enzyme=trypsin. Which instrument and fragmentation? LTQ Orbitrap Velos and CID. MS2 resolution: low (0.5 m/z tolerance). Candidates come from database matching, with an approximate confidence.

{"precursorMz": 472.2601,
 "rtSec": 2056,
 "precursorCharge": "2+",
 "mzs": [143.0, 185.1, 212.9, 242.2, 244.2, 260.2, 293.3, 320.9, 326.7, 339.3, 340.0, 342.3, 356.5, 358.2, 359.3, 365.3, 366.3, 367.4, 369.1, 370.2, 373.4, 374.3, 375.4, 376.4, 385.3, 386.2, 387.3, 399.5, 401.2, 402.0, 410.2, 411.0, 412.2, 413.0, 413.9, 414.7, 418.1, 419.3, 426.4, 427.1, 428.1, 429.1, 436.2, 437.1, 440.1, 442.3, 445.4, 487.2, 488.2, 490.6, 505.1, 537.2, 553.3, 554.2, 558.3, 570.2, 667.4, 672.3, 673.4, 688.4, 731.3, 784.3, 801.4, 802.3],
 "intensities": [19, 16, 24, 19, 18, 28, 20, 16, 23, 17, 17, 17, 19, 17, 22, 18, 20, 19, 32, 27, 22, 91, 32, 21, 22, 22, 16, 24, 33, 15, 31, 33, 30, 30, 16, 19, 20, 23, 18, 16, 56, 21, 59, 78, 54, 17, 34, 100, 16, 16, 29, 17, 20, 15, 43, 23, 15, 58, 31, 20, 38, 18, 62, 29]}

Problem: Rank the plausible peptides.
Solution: AAENALNLK (0.99)

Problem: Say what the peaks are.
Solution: 487.2 (y4); 374.3 (y3); 437.1 (y8²⁺); 801.4 (y7); 672.3 (y6); 558.3 (y5); 401.2 (y7²⁺); 375.4 (y3+i); 673.4 (y6+i); 802.3 (y7+i); 260.2 (y2); 570.2 (b6); 386.2 (b4); 553.3 (b6-NH3); 143.0 (b2); 244.2 (a3 or y4²⁺); 488.2 (y4+i)

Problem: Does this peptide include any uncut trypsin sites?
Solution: None.